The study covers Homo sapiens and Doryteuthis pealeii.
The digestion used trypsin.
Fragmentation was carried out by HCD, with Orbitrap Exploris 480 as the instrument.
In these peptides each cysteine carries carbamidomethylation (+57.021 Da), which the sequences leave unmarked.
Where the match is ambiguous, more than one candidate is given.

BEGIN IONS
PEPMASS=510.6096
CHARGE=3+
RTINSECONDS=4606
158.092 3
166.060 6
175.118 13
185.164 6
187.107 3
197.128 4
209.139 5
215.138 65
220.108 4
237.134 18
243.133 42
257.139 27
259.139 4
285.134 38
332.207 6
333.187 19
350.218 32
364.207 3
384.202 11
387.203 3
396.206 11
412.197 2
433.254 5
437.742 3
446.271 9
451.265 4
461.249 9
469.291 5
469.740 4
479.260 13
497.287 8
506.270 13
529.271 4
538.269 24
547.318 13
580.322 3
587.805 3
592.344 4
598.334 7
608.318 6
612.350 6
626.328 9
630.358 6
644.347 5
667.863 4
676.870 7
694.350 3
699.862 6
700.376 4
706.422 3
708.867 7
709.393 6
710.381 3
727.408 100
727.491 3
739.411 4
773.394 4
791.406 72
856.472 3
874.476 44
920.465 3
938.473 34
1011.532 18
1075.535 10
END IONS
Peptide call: IELVHFPM[+15.9949]TIGTR
Probability: 99%
Molecular formula: C69H112N18O19S
Monoisotopic mass: 1528.8072 Da
Precursor error: -0.1 ppm
Share of listed intensity explained: 87%
Backbone bonds with an ion: 11 of 12
Protein match: Neurofilament protein (NF220, Q25388)
Protein positions: 449-461
Observed mass: 1528.807 Da
Order taken from the database: G11-T12
Fragment assignments:
- y1-NH3, 158.092
- y1, 175.118
- int(VH-CO), 209.139
- a2, 215.138
- int(VH), 237.134
- b2, 243.133
- int(HF-CO), 257.139
- y2-NH3, 259.139
- int(HF), 285.134
- y3, 333.187
- int(LVH), 350.218
- y7-CH4SO^2, 364.207
- int(VHF), 384.202
- y7-H2O^2, 387.203
- y7^2, 396.206
- y8-CH4SO^2, 437.742
- y4, 446.271
- y8^2, 469.740
- int(ELVH), 479.260
- int(LVHF), 497.287
- y9-CH4SO^2, 506.270
- y9^2, 538.269
- y5, 547.318
- y10^2, 587.805
- b5, 592.344
- y11-CH4SO^2, 612.350
- y6-CH4SO, 630.358
- y11^2, 644.347
- y12-CH4SO^2, 676.870
- y6, 694.350
- y12-H2O^2, 699.862
- y12^2, 708.867
- y7-CH4SO, 727.408
- b6, 739.411
- y7-H2O, 773.394
- y7, 791.406
- y8-CH4SO, 874.476
- y8-H2O, 920.465
- y8, 938.473
- y9-CH4SO, 1011.532
- y9, 1075.535